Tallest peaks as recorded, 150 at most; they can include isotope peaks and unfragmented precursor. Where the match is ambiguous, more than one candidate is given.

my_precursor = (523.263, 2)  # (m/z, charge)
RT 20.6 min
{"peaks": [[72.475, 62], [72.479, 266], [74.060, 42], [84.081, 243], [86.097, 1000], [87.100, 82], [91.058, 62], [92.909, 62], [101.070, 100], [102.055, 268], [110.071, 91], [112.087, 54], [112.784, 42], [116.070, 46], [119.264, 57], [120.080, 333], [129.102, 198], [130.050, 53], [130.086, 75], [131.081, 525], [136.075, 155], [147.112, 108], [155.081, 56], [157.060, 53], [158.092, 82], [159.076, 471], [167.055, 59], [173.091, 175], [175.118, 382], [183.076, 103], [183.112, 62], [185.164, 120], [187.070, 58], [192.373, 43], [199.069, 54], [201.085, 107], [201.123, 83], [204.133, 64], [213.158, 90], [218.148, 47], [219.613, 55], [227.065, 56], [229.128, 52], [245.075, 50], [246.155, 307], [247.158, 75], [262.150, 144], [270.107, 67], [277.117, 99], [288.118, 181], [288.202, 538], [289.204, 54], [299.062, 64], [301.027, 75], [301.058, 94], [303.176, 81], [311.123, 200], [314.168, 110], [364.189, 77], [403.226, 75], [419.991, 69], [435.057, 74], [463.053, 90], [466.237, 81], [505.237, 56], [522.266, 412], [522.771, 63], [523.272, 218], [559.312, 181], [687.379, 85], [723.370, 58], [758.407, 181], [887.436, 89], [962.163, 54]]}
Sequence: SAEAQGVDIR (confident, 99%)
Modified residues: none | Chemical formula: C42H72N14O17 | Intensity explained: 47% | Cleavages seen: 7 of 9 | Source protein: 2Fe-2S ferredoxin (fdx, A0A0K2GIL7) | Location: 106-115 | Neutral mass: 1044.511 Da
Fragment ions:
175.118,y1
288.202,y2
403.226,y3
559.312,y5
687.379,y6
758.407,y7
887.436,y8
159.076,b2
288.118,b3
158.092,y1-NH3
270.107,b3-H2O
131.081,a2
173.091,int(AE-CO)
183.076,int(AE-H2O)
201.085,int(AE)
86.097,imm. L/I
101.070,imm. Q
102.055,imm. E
112.087,imm. R-NH3
87.100,imm. L/I+i
289.204,y2+i

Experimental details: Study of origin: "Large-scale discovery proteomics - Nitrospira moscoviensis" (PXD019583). Sample species: Nitrospira moscoviensis. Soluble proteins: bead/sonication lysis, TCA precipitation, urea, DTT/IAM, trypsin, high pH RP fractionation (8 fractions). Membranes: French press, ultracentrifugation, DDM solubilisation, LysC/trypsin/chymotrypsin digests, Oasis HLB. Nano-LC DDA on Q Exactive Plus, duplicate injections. Proteins were subjected to digestion with trypsin.